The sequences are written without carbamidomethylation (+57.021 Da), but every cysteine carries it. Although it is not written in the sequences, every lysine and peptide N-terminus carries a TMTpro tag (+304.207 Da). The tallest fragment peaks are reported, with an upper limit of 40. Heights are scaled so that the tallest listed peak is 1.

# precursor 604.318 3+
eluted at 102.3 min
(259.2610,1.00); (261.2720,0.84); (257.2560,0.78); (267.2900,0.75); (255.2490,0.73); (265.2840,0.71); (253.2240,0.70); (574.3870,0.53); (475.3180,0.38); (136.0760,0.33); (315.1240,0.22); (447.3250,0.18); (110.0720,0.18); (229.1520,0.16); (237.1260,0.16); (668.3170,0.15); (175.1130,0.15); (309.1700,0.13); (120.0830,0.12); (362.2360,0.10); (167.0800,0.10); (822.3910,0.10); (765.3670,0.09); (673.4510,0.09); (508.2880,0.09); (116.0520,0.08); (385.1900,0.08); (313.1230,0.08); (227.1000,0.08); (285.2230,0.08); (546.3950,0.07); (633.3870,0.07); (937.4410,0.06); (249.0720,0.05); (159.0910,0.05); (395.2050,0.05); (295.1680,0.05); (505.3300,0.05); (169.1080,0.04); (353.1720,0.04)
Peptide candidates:
1. GLVVSDNGPCLGYR, probability 99%
Mods: only the fixed ones | Monoisotopic mass: 1809.9368 Da | Explained intensity: 22% | Order not fixed by the main ion series: S5-N7, G12-R14
Annotation:
m/z 136.0760: immonium Y
m/z 362.2360: b1
m/z 395.2050: y3
m/z 447.3250: a2
m/z 475.3180: b2
m/z 508.2880: y4
m/z 546.3950: a3
m/z 574.3870: b3
m/z 668.3170: y5
m/z 673.4510: b4
m/z 765.3670: y6
m/z 822.3910: y7

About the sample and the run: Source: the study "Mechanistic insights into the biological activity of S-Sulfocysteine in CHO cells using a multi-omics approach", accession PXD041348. Sample from Cricetulus griseus. Recorded for this sample: run type: fraction series; strain: CHO-K1 GS; material: cells; extract: tryptic peptides, high pH reversed-phase fraction; fraction: fraction 3. Enzyme used for proteolysis: trypsin. Instrument for these spectra: timsTOF Pro.